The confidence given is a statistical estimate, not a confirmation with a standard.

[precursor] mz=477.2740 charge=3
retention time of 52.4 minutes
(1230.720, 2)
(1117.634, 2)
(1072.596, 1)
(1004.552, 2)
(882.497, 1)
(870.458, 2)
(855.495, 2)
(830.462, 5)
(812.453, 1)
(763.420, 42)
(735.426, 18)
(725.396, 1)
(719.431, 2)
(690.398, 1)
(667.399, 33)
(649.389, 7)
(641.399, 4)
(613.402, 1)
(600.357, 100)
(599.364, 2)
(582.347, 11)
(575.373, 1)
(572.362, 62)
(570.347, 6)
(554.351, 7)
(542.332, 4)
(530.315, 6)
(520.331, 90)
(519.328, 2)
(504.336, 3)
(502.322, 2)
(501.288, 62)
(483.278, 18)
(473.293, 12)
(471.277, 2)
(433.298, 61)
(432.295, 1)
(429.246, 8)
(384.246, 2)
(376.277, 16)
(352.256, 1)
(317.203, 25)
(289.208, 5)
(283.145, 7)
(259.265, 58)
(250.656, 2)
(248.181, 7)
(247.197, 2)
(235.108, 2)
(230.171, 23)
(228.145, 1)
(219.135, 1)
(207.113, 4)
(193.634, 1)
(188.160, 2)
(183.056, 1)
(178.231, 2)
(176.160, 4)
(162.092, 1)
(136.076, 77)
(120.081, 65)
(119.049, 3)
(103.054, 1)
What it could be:
1. [TMT6plex]-SPSVYFSGK[TMT6plex], 99%
PTMs: a TMT 6/10/11-plex tag on the N-terminus and a TMT 6/10/11-plex tag on K9 | Molecular formula: C61[13C]8H106N12[15N]2O18 | Calculated monoisotopic mass: 1428.8019 Da | Precursor mass error: -1.2 ppm | Share of listed intensity explained: 82% | Bond coverage: 7 of 8 | From protein: DNA-directed RNA polymerase subunit beta (rpoB, P37870) | Position in protein: 141-149 | Neutral mass: 1428.800 Da
Fragment ions: 120.08: imm. F; 136.08: imm. Y; 207.11: internal FS-CO; 230.17: whole tag; 235.11: internal FS; 289.21: a1; 317.20: b1; 376.28: y1; 433.30: y2; 471.28: parent-H2O 3+; 473.29: a3; 483.28: b3-H2O; 501.29: b3; 502.32: y3-H2O; 520.33: y3; 572.36: a4; 582.35: b4-H2O; 600.36: b4; 649.39: y4-H2O; 667.40: y4; 735.43: a5; 763.42: b5; 812.45: y5-H2O; 830.46: y5

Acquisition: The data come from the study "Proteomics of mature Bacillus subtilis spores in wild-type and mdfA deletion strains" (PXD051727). Species: Bacillus subtilis PY79. Peptides were produced with trypsin as the protease. Source instrument: Orbitrap Fusion.